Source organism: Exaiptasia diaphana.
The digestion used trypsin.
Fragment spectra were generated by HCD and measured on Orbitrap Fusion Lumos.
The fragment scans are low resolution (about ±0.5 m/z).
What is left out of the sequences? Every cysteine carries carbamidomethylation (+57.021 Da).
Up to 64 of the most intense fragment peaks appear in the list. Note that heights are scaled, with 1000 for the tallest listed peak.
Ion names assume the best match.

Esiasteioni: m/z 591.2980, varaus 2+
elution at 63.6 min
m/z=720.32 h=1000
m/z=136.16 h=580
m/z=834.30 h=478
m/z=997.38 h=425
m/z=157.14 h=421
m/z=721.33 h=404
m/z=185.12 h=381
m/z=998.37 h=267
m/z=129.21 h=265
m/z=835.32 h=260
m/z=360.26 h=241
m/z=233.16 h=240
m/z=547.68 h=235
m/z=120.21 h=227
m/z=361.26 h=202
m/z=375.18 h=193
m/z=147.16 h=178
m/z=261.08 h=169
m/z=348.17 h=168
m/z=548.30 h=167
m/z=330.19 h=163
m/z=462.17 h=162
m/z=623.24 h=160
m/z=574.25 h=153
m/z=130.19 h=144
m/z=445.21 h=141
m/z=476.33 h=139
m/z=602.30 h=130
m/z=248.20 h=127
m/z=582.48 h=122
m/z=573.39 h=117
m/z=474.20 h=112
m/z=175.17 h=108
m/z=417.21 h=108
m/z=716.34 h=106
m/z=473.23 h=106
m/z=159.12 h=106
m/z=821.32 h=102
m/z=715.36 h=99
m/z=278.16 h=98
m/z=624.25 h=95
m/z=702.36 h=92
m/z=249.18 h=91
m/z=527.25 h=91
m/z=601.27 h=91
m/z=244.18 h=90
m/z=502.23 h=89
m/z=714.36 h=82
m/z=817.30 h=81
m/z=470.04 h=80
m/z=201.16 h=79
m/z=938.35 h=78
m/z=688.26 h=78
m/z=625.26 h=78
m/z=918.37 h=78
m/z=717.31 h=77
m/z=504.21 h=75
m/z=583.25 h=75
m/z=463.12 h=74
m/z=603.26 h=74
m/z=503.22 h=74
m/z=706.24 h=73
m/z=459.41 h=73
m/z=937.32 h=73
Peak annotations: 147.16 -> y1 +K; 248.20 -> y2 +T; 476.33 -> y4 +DL; 623.24 -> y5 +F; 720.32 -> y6 +P; 834.30 -> y7 +N; 997.38 -> y8 +Y; 185.12 -> b2 +SP; 348.17 -> b3 +Y; 462.17 -> b4 +N; 706.24 -> b6 +PF; 821.32 -> b7 +D; 459.41 -> y4-NH3; 702.36 -> y6-H2O; 817.30 -> y7-NH3; 330.19 -> b3-H2O; 445.21 -> b4-NH3; 688.26 -> b6-H2O; 157.14 -> a2; 582.48 -> prec-H2O²⁺; 120.21 -> imm. F; 136.16 -> imm. Y; 721.33 -> y6 isotope; 835.32 -> y7 isotope; 998.37 -> y8 isotope
Leading candidate: SPYNPFDLTK (0.99)
PTMs: none
Monoisotopic mass: 1180.5764 Da
Backbone bonds with an ion: 8 of 9
Protein match: Catalase (A0A913WTG8)
Measured neutral mass: 1180.581 Da
Stretches of unproven order: S1-P2